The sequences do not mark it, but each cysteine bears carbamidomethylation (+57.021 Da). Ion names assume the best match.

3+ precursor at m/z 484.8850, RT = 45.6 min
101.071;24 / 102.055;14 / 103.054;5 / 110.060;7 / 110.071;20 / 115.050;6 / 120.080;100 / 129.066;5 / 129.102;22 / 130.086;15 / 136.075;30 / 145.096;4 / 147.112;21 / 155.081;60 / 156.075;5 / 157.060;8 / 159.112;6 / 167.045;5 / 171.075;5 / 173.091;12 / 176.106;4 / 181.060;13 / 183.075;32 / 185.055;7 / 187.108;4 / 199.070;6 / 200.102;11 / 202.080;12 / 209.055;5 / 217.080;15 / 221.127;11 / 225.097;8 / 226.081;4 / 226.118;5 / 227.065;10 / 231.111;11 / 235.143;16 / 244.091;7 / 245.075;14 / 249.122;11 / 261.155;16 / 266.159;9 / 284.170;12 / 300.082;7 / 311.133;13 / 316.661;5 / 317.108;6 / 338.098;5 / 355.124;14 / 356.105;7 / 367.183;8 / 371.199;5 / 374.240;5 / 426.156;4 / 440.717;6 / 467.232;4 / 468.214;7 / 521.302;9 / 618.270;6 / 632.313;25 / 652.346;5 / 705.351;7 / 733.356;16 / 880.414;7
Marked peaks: 101.071 Q immonium, 102.055 a1, 110.071 H immonium, 120.080 F immonium, 129.102 y1-H2O, 130.086 y1-NH3, 147.112 y1, 173.091 a2, 183.075 b2-H2O, 200.102 int AQ, 202.080 int NS, 217.080 int DE-CO, 221.127 int FT-CO, 225.097 int SH, 227.065 int DE-H2O, 231.111 int FT-H2O, 244.091 int QD, 245.075 int DE, 249.122 int FT, 266.159 y2-H2O, 284.170 y2, 311.133 b3-H2O, 316.661 y5++, 367.183 y6++, 371.199 y3, 426.156 b4-H2O, 440.717 y7++, 467.232 y4-H2O, 468.214 y4-NH3, 618.270 y10-NH3++, 632.313 y5, 733.356 y6, 880.414 y7
Peptide call: EAQDEFTFNSHK
Estimated probability: 99%
Theoretical neutral mass: 1451.6317 Da | Precursor mass error: +1.0 ppm | Share of listed intensity explained: 63% | Bonds covered: 6 of 11 | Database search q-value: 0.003 | Measured neutral mass: 1451.633 Da | Residues the ladder does not order: E1-E5, F8-N9

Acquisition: Proteins were cut into peptides with trypsin. The spectra come from Q Exactive, and fragmentation was by HCD.